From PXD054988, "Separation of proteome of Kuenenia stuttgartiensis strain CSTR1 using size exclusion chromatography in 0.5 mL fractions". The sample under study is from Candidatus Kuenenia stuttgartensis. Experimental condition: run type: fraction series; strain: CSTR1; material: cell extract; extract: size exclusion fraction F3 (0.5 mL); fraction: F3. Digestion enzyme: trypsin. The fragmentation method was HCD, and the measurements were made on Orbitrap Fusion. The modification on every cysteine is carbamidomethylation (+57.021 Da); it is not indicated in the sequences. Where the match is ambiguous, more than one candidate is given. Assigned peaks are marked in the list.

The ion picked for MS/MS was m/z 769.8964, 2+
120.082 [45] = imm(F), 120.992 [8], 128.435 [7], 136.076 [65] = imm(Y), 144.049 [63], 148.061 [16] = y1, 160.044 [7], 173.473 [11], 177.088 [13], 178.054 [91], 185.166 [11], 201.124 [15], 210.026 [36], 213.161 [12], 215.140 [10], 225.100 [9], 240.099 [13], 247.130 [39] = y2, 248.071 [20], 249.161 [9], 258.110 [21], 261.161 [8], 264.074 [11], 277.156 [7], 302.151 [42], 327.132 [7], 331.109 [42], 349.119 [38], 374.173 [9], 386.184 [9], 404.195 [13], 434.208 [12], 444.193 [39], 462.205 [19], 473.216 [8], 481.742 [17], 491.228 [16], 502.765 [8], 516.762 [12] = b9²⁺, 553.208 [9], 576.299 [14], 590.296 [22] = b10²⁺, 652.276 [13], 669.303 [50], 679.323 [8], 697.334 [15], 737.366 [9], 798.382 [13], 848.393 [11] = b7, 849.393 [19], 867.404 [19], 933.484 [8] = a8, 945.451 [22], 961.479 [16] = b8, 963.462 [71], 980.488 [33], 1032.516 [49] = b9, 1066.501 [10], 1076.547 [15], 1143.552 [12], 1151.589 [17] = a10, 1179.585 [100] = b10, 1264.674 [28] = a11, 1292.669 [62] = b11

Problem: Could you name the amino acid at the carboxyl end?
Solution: Glutamate, i.e. E.

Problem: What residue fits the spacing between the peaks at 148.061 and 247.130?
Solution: Peak-to-peak difference 99.069; matches valine (V), residue mass 99.068.

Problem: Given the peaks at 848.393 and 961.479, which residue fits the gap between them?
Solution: Peak-to-peak difference 113.086; matches leucine or isoleucine (L/I), residue mass 113.084.

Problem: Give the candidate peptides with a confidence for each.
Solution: GLYNDREIAFLVE (confidence 0.99)